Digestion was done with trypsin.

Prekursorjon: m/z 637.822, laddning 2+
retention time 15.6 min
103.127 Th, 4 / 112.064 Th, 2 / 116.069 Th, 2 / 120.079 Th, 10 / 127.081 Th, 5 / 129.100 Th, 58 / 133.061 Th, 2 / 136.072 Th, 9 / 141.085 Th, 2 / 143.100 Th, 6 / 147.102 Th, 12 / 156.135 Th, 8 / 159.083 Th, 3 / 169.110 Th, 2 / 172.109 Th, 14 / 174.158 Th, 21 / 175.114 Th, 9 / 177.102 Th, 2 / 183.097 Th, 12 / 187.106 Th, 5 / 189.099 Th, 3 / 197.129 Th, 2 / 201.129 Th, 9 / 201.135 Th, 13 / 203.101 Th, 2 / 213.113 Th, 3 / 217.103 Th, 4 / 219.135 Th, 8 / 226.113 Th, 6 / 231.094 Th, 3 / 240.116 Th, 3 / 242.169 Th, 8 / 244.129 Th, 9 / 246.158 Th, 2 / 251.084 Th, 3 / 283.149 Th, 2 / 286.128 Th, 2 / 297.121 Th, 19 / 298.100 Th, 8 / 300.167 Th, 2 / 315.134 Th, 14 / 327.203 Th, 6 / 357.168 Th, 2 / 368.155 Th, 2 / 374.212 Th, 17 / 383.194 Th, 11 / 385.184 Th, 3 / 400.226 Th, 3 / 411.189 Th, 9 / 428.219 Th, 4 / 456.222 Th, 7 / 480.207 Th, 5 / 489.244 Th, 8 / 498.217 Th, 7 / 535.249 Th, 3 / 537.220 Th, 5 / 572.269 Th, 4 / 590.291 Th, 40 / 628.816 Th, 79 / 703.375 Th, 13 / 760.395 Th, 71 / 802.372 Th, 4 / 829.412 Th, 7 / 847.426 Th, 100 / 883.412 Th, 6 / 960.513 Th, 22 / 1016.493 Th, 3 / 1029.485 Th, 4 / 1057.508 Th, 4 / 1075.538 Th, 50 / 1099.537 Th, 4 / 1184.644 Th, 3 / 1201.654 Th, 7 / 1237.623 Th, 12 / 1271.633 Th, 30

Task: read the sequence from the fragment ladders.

Taking the precursor at m/z 637.822 with its charge of 2+, we get a neutral mass of 1273.629 Da.

y series read C-terminus first; origin at water plus a proton (19.018):
y2 246.158: +227.140 = a gap that fits A + R, or L/I + N, or Q + V (order open)
y3 374.212: +128.054 = Q
y4 489.244: +115.032 = D
y5 590.291: +101.047 = T
y6 703.375: +113.084 = L/I
y7 760.395: +57.020 = G
y8 847.426: +87.031 = S
y9 960.513: +113.087 = L/I
y10 1075.538: +115.025 = D
Step from the last y ion to MH+: 199.10 = a gap that fits A + Q (order open)

Stepping through the b ions from the N-terminus, beginning from a proton (1.007):
b ion 315.134: +314.127 = a gap that fits Q + W (order open)
b ion 428.219: +113.085 = L/I
b ion 572.269: +144.050 = a gap that fits G + S (order open)
b ion 1029.485: +457.216 = a gap (residues unknown)
The gap from the last b ion to the whole peptide (MH+, less water) is 227.14, which corresponds to a gap that fits A + R, or L/I + N, or Q + V (order open)

The steps fix [199.10 Da]DLSGLTDQ[227.140 Da], where a mass stands for residues that they leave open. Each L may be isoleucine.

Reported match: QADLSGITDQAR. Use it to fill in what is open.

- QA: calculated 199.096, observed 199.10
- AR: calculated 227.138, observed 227.140
The peptide's calculated mass is 1273.626 Da.

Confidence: near certain, 99%
Annotated peaks: {"847.426": "y8", "628.816": "precursor-H2O 2+", "760.395": "y7", "1075.538": "y10", "590.291": "y5", "960.513": "y9", "297.121": "b3-H2O", "374.212": "y3", "315.134": "b3", "172.109": "a2", "703.375": "y6", "411.189": "b4-NH3", "298.100": "b3-NH3", "489.244": "y4", "829.412": "y8-H2O", "498.217": "b5-NH3", "883.412": "b9-H2O", "1029.485": "b10", "572.269": "b6", "428.219": "b4", "246.158": "y2"}